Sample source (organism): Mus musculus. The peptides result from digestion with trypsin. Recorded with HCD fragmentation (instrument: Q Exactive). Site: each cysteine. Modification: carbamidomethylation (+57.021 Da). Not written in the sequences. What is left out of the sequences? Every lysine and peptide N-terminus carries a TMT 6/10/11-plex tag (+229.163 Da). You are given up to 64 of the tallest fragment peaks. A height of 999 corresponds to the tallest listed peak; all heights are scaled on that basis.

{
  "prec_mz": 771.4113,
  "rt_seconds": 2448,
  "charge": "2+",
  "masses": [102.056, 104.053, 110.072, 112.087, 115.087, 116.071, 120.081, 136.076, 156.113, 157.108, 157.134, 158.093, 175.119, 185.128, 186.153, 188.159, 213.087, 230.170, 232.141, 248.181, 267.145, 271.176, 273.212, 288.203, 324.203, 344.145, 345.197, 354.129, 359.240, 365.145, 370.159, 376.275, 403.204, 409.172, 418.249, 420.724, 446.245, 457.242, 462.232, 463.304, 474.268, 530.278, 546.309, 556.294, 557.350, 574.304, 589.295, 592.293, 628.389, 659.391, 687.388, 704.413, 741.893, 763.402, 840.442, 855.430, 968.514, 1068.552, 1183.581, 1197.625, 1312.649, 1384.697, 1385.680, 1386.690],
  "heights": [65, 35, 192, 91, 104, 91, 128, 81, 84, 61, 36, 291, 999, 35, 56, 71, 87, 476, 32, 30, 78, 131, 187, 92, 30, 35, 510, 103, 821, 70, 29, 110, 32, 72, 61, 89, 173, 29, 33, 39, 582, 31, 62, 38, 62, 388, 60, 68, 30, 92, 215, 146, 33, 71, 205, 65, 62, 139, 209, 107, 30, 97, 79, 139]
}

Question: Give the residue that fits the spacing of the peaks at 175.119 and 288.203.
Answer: The residue mass of leucine or isoleucine (L/I) is 113.084, which matches the gap of 113.084.

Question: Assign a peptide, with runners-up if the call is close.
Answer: DTQLH[Oxidation]LDDALR
Probability: 0.90

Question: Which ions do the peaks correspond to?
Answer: y1 (175.119); y2 (288.203); y3 (359.240); y4 (474.268); y5 (589.295); y7 (855.430); y8 (968.514); y10 (1197.625); b1 (345.197); b2 (446.245); b3 (574.304); b4 (687.388); b5 (840.442); b5^2 (420.724); b7 (1068.552); b8 (1183.581); b8^2 (592.293); y1-H2O (157.108); y1-NH3 (158.093); y2-NH3 (271.176); y4-NH3 (457.242); b3-H2O (556.294); a2 (418.249); a3 (546.309); a4 (659.391); int(AL-CO) (157.134); int(AL) (185.128); int(LH[Oxidation]) (267.145); int(LDD) (344.145); imm H (110.072); imm R-NH3 (112.087); cleaved tag (230.170)